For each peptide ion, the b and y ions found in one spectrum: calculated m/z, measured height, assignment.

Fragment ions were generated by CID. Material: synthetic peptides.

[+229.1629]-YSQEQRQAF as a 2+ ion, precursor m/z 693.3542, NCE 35
237.1234 2 y2
365.1819 11 y3
393.2336 23 b1
453.7250 3 y7(2+)
480.2656 15 b2
497.2411 8 y8(2+)
511.2668 61 b6(2+)
521.2831 9 y4
575.2961 41 b7(2+)
608.3242 27 b3
610.8147 62 b8(2+)
649.3416 93 y5
737.3668 100 b4
778.3842 8 y6
865.4253 26 b5
906.4428 8 y7
993.4749 44 y8
1021.5264 4 b6

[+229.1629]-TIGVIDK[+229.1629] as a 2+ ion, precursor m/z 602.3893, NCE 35
331.2179 30 b1
376.2757 100 y1
444.3019 23 b2
491.3027 20 y2
501.3234 37 b3
604.3867 20 y3
703.4551 9 y4
713.4759 16 b5
760.4766 48 y5
828.5028 77 b6
873.5607 29 y6

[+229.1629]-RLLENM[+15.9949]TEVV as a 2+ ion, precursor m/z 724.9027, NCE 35
386.2713 2 b1
428.2661 2 b5(2+)
499.3554 1 b2
501.7838 3 b6(2+)
552.3077 4 b7(2+)
594.2803 1 y5
612.4395 4 b3
616.8290 100 b8(2+)
666.3632 66 b9(2+)
708.3232 2 y6
741.4821 8 b4
855.5250 2 b5
1002.5604 2 b6
1103.6080 1 b7
1232.6506 5 b8

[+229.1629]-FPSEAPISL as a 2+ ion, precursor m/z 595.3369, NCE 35
219.1339 14 y2
377.2386 5 b1
429.2708 90 y4
500.3079 10 y5
561.3234 2 b3
629.3505 1 y6
690.3660 11 b4
761.4031 100 b5
813.4352 6 y8
971.5400 42 b7
1058.5720 2 b8

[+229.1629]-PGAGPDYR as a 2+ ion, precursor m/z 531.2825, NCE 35
175.1190 3 y1
338.1823 89 y2
339.6639 20 y6(2+)
384.2444 1 b2
455.2816 3 b3
512.3030 3 b4
724.3827 100 b6
887.4460 2 b7

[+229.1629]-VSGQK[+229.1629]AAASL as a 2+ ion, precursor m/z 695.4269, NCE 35
329.2386 11 b1
416.2707 5 b2
473.2921 3 b3
479.8079 20 b5(2+)
515.3265 23 b6(2+)
531.3113 1 y9(2+)
550.8450 51 b7(2+)
586.3636 89 b8(2+)
601.3507 5 b4
629.8796 100 b9(2+)
789.5032 4 y6
917.5618 2 y7
958.6086 2 b5
974.5832 8 y8
1029.6458 3 b6
1061.6152 27 y9
1100.6829 1 b7

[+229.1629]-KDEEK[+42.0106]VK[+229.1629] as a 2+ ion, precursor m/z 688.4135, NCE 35
358.2652 3 b1
376.2757 100 y1
452.2711 4 y5(2+)
473.2921 67 b2
475.3441 17 y2
602.3347 16 b3
645.4497 53 y3
731.3773 18 b4
774.4922 14 y4
901.4828 31 b5
903.5349 61 y5
1000.5513 40 b6
1018.5618 15 y6

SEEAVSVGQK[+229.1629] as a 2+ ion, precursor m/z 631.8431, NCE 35
217.0819 2 b2
346.1245 4 b3
374.2318 1 y5(2+)
376.2757 24 y1
417.1616 10 b4
459.2845 1 y7(2+)
504.3343 18 y2
516.2300 23 b5
523.8058 4 y8(2+)
561.3558 100 y3
588.3271 4 y9(2+)
603.2620 13 b6
660.4242 17 y4
702.3304 16 b7
747.4562 59 y5
759.3519 7 b8
846.5247 8 y6
887.4105 7 b9
917.5618 2 y7

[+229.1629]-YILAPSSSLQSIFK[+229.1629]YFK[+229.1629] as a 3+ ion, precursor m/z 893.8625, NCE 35
343.7074 2 y3(2+)
376.2757 21 y1
393.2336 19 b1
506.3176 22 b2
522.3363 29 y4(2+)
523.3442 24 y2
595.8705 11 y5(2+)
619.4017 33 b3
652.4125 9 y6(2+)
686.4075 18 y3
690.4388 49 b4
695.9286 13 y7(2+)
759.9579 9 y8(2+)
787.4915 4 b5
816.4999 12 y9(2+)
860.0159 15 y10(2+)
874.5236 18 b6
903.5319 3 y11(2+)
947.0479 4 y12(2+)
961.5556 8 b7
995.5743 100 y13(2+)
997.5900 23 b14(2+)
1031.0929 43 y14(2+)
1043.6654 11 y4
1048.5876 4 b8
1079.1216 12 b15(2+)
1087.6349 43 y15(2+)
1144.1770 37 y16(2+)
1152.6559 12 b16(2+)
1161.6716 6 b9
1190.7338 15 y5
1289.7302 4 b10
1303.8179 5 y6
1376.7623 3 b11
1390.8499 8 y7
1489.8463 1 b12
1518.9084 3 y8
1631.9926 8 y9
1636.9148 3 b13
1990.1414 2 y13